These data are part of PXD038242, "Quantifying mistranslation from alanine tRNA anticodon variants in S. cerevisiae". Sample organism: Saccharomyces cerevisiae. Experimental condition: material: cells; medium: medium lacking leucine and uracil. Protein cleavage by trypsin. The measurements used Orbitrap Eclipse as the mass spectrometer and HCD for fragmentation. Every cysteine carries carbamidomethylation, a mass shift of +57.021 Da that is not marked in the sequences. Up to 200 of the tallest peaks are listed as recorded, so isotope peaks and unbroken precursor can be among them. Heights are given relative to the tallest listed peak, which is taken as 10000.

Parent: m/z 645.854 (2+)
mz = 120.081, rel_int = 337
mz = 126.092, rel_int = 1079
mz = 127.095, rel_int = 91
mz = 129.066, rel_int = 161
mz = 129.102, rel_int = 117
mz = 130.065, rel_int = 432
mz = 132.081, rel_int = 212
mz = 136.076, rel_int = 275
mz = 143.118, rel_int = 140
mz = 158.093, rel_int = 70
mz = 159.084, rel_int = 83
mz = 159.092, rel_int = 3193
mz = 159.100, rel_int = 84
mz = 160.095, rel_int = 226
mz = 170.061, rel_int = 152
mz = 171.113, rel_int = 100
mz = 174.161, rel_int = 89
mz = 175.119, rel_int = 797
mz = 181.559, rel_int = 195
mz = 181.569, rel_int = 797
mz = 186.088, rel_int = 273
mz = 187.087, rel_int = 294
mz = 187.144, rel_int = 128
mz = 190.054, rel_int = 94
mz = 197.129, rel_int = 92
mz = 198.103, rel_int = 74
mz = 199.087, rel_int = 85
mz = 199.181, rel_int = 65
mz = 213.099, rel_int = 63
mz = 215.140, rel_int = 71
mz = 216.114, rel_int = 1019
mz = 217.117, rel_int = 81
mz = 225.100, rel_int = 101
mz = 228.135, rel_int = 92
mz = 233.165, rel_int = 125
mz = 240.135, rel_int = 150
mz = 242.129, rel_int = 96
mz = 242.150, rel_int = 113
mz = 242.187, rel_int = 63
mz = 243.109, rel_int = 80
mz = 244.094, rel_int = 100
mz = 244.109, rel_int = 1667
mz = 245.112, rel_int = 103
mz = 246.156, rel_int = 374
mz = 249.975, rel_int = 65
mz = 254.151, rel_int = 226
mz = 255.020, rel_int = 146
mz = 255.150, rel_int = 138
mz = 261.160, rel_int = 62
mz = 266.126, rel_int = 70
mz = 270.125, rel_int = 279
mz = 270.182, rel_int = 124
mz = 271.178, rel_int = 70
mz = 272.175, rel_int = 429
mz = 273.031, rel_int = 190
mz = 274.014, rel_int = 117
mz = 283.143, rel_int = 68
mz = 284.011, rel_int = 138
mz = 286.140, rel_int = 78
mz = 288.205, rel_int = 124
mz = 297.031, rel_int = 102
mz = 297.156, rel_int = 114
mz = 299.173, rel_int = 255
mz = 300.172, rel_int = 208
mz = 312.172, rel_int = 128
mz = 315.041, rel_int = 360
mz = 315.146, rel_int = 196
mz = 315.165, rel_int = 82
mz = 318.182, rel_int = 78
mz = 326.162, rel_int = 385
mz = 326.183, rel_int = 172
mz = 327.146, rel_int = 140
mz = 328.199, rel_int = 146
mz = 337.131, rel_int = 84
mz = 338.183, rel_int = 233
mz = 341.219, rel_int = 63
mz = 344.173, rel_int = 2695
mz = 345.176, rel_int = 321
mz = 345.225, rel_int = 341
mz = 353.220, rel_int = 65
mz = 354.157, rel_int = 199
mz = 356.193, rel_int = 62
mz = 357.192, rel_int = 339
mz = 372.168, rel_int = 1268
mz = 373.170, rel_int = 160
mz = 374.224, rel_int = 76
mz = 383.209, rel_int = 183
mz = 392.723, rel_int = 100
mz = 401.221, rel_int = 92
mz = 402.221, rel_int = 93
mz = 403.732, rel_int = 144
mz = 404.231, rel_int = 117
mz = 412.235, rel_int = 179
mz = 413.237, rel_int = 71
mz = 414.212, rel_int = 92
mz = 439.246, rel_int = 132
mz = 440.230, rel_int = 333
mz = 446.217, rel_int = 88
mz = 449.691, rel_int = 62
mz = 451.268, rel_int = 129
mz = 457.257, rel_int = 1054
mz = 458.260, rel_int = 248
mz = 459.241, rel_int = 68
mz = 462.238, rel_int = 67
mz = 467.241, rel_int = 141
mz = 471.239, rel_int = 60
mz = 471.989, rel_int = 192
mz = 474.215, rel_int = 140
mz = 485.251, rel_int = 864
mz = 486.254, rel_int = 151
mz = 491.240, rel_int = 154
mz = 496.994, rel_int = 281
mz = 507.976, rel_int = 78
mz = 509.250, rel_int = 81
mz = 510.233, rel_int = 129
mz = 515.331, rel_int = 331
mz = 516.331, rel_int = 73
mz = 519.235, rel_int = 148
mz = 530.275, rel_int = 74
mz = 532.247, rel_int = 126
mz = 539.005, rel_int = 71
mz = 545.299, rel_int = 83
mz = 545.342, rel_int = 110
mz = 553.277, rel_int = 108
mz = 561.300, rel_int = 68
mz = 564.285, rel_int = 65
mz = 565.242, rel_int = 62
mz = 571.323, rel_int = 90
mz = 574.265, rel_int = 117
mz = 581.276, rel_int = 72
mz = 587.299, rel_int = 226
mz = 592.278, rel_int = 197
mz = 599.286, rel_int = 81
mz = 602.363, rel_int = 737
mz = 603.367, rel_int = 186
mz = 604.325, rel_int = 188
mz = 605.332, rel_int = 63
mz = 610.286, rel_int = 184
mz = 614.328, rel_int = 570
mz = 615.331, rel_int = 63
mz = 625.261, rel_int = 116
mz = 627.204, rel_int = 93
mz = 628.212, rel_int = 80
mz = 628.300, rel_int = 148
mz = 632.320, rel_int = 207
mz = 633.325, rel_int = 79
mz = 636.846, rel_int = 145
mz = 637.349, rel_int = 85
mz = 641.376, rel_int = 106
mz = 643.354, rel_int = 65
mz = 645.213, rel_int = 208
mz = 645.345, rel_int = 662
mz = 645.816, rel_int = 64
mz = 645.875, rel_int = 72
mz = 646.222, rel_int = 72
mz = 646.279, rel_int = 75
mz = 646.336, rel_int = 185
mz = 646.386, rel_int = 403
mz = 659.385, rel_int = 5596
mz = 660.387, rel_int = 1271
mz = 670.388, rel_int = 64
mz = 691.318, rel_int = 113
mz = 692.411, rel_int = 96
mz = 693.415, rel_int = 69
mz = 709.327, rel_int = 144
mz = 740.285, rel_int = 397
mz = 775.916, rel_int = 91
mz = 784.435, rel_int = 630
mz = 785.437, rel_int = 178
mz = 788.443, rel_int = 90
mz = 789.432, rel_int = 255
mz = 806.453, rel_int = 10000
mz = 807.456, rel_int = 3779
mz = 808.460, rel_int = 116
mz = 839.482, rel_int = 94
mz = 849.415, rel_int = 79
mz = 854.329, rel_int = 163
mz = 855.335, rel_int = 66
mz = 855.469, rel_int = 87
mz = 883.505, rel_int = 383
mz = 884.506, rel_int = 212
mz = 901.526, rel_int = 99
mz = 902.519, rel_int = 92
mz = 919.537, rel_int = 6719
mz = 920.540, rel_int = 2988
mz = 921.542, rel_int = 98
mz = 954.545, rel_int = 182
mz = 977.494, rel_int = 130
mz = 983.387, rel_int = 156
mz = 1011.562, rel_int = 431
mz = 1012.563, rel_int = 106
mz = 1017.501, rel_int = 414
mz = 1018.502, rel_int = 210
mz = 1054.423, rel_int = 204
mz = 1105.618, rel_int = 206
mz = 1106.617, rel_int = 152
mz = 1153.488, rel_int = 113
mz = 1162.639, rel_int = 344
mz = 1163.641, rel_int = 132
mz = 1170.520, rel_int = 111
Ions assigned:
mz,ion
120.081,imm. F
126.092,imm. K(ac)-NH3
127.095,imm. K(ac)-NH3 M+1
129.066,b2
143.118,imm. K(ac)
158.093,a3
159.092,imm. W
160.095,imm. W M+1
171.113,int VA
175.119,y1
186.088,b3
216.114,int GW-CO
217.117,int GW-CO M+1
233.165,int LF-CO
242.187,int K(ac)V-CO
244.109,int GW
245.112,int GW M+1
246.156,y2
261.160,int LF
270.182,int K(ac)V
272.175,int WL-CO
297.156,int GSK(ac)-H2O
300.172,int WL
315.146,int AGW
315.165,int GSK(ac)
318.182,int LFG
328.199,y3-NH3
341.219,int K(ac)VA
344.173,a4
345.176,a4 M+1
345.225,y3
354.157,b4-H2O
357.192,int GWL
372.168,b4
373.170,b4 M+1
403.732,y7++
404.231,y7++ M+1
451.268,y8-H2O++
457.257,a5
458.260,a5 M+1
462.238,int FGSK(ac)
467.241,b5-H2O
485.251,b5
486.254,b5 M+1
515.331,y4
516.331,y4 M+1
602.363,y5
603.367,y5 M+1
604.325,a6
605.332,a6 M+1
632.320,b6
633.325,b6 M+1
636.846,prec-H2O++
637.349,prec-H2O++ M+1
641.376,y6-H2O
659.385,y6
660.387,y6 M+1
788.443,y7-H2O
789.432,y7-NH3
806.453,y7
807.456,y7 M+1
808.460,y7 M+2
901.526,y8-H2O
919.537,y8
920.540,y8 M+1
921.542,y8 M+2
1105.618,y9
1106.617,y9 M+1
1162.639,y10
1163.641,y10 M+1
Hits:
1. GAGWLFGSK(ac)VAR: 99%
Mods: acetylation on K9; Calculated mass: 1289.6881 Da; Explained intensity: 73%; Protein: Serine/threonine-protein phosphatase PP1-1 (SIT4, P20604); Residues: 212-223; Taxon: Saccharomyces cerevisiae; Precursor neutral mass: 1289.693 Da; Stretches of unproven order: G1-A2